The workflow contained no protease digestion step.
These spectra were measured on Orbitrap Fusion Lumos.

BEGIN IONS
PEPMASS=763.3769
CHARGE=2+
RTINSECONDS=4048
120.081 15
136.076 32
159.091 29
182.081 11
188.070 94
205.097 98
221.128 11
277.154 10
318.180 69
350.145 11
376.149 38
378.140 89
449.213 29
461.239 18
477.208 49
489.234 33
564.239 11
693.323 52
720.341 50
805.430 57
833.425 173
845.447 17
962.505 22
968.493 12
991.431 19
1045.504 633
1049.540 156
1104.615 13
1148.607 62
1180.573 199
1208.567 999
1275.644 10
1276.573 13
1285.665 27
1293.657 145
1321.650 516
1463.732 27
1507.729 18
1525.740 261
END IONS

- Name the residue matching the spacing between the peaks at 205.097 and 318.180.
  The residue mass of leucine or isoleucine (L/I) is 113.084, which matches the gap of 113.083.

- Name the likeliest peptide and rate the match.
  (pyro)-QEHVSRIPDYLW (confidence 99%)

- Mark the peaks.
  imm(Y) 136.076; imm(W) 159.091; y1 205.097; internal YL 277.154; y2 318.180; a3 350.145; internal PDY 376.149; b3 378.140; a4 449.213; b4 477.208; internal IPDY 489.234; b5 564.239; y5 693.323; b6 720.341; a7 805.430; b7 833.425; y7 962.505; b9 1045.504; y8 1049.540; y9 1148.607; a10 1180.573; b10 1208.567; y10 1285.665; a11 1293.657; b11 1321.650; p 1525.740

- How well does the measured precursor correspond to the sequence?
  The m/z calculates to 763.3753, so the error is +2.0 ppm.

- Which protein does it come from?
  Lanosterol synthase (LSS, P48449), residues 359 to 370.

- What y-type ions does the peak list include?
  y1, y2, y5, y7, y8, y9 and y10.